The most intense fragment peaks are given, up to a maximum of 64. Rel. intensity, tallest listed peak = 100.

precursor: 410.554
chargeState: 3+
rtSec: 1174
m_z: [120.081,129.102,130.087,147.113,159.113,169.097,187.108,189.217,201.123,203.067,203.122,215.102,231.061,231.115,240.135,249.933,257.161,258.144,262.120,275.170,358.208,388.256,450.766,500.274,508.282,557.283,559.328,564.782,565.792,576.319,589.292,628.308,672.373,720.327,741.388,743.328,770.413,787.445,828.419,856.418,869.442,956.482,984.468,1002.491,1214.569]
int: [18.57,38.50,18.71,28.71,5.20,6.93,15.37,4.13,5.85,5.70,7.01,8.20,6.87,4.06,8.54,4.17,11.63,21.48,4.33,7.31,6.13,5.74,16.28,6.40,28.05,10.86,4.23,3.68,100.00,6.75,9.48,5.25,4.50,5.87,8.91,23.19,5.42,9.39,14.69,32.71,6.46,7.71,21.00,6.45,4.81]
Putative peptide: VDDLNREIQK [0.99]
Molecular formula: C51H88N16O19
Monoisotopic mass: 1228.6412 Da
Matched intensity: 59%
Backbone bonds with an ion: 7 of 9
Protein: Formin-binding protein 1 (Fnbp1, Q80TY0)
Taxon: Mus musculus
Observed mass: 1228.640 Da
Stretches of unproven order: N5-E7
Identified fragments:
y1-H2O+ 129.102
y1-NH3+ 130.087
y1+ 147.113
a2+ 187.108
internal DD-CO 203.067
b2+ 215.102
internal DD 231.061
y2-H2O+ 257.161
y2-NH3+ 258.144
y2+ 275.170
y3+ 388.256
y7++ 450.766
y4-NH3+ 500.274
y8++ 508.282
y9-NH3++ 557.283
y9++ 565.792
y6-NH3+ 770.413
y6+ 787.445

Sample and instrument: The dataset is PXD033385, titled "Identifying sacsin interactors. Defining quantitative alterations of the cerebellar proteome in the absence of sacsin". The study's record names Homo sapiens and Mus musculus. Sample details: strain: C57BL/6; material: cerebellum; genotype: Sacs knockout; extract: whole tissue lysate (8 M urea); method: Orbitrap Exploris 480. The proteins underwent trypsin digestion. Fragment ions were generated by HCD.